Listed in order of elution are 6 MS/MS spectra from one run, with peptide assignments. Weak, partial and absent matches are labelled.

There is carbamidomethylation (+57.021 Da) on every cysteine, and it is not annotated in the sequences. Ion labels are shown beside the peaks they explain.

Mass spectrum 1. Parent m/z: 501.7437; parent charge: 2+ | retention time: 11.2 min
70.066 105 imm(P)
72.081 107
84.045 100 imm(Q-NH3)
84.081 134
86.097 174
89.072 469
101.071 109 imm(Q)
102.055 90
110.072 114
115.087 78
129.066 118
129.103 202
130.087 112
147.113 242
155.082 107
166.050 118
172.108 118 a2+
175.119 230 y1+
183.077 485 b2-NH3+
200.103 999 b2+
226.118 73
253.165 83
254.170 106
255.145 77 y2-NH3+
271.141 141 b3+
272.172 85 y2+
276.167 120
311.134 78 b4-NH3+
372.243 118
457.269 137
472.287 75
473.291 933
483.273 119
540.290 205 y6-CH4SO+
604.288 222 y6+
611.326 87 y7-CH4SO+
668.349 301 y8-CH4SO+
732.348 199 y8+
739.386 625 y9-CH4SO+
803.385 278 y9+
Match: AQAGAGGM[Oxidation]APR [near certain]
Monoisotopic mass: 1001.4713 Da; Precursor error: +1.6 ppm; Matched intensity: 54%; Backbone bonds with an ion: 5 of 10; From protein: Mitochondrial import receptor subunit TOM20 homolog (tomm-20, Q19766); Residues the ladder does not order: A1-Q2, G4-A5, G6-A9

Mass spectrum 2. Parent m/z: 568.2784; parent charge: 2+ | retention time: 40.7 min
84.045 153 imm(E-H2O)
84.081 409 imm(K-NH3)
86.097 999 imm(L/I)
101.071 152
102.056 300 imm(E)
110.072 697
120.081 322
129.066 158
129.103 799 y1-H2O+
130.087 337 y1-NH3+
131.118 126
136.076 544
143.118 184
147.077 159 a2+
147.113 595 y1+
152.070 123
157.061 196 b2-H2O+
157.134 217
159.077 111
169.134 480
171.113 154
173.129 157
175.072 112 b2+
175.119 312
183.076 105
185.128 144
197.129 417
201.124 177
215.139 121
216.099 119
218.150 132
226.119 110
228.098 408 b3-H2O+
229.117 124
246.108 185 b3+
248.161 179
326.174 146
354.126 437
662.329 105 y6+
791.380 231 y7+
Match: SSAVELEDASK [near certain]
Monoisotopic mass: 1134.5404 Da; Precursor error: +1.6 ppm; Matched intensity: 46%; Backbone bonds with an ion: 5 of 10; From protein: Dynactin subunit 1 (dnc-1, E2JKZ0); Residues the ladder does not order: L6-S10

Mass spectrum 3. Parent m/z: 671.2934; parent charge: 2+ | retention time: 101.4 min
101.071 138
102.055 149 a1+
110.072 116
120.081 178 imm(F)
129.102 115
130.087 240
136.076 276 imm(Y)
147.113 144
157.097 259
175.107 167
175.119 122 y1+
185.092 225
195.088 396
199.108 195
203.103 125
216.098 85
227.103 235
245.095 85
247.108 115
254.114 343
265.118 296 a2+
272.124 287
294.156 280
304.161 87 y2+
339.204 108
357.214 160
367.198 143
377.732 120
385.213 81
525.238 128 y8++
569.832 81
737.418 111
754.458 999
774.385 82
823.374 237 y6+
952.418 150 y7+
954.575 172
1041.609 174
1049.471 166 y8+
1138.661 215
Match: EYPEGFWEER [near certain]
Monoisotopic mass: 1340.5673 Da; Precursor error: +3.7 ppm; Matched intensity: 23%; Backbone bonds with an ion: 5 of 9; From protein: Glucosidase II subunit alpha (aagr-3, Q20239); Residues the ladder does not order: E1-Y2, G5-E8

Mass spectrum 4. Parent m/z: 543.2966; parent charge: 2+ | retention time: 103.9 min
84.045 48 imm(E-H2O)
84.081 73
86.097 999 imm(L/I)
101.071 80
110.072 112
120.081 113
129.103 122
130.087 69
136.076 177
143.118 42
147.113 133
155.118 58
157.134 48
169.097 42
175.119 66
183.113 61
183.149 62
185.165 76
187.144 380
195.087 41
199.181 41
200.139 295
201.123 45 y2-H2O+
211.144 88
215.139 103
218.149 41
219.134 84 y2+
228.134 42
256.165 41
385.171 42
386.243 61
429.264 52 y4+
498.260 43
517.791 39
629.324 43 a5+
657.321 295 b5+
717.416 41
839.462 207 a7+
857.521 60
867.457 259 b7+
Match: REEELPLLS [toss-up] or LSLNIDPDAK [long shot]
The fragments do not clearly separate these candidates.

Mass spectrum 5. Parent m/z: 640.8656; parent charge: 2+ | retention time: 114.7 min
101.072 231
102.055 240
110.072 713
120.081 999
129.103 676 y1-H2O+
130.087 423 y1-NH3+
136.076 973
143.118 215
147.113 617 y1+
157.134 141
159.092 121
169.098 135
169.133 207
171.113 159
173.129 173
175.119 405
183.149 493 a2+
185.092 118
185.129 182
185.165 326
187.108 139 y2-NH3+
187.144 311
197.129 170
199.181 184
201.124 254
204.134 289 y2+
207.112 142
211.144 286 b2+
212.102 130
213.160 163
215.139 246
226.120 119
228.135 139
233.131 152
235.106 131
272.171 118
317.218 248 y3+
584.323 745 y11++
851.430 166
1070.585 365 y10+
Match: LPPNNLSLDLGK [very likely]
Monoisotopic mass: 1279.7136 Da; Precursor error: +2.4 ppm; Matched intensity: 36%; Backbone bonds with an ion: 5 of 11; From protein: Decapping nuclease dom-3 (dom-3, Q10660); Residues the ladder does not order: P3-D9

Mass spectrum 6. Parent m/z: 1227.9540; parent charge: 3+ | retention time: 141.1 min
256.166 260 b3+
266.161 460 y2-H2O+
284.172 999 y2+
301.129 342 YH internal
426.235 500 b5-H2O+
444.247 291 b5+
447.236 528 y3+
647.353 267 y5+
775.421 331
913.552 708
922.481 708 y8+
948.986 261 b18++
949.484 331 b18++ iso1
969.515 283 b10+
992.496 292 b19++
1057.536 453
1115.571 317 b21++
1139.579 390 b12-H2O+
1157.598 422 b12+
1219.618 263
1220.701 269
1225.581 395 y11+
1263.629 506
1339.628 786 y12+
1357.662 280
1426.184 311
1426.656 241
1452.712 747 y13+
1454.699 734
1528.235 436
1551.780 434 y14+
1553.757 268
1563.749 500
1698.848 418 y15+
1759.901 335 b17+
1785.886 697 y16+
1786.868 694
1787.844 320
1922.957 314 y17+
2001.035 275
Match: LAATSLAFGHSTPQYTLHSFVINSTDFGASLYHK [very likely]
Monoisotopic mass: 3680.8263 Da; Precursor error: +3.8 ppm; Matched intensity: 62%; Backbone bonds with an ion: 15 of 33; From protein: Probable voltage-dependent anion-selective channel (vdac-1, Q21752); Residues the ladder does not order: L1-A3, T4-S5, L6-H10, S11-T12, P13-L17, S24-D26, F27-A29, S30-L31, H33-K34

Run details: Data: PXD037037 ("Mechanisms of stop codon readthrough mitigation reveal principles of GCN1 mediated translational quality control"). Species listed for the study: Caenorhabditis elegans and Homo sapiens. Peptides were produced with trypsin as the protease. Instrument: Q Exactive HF (fragmentation by HCD).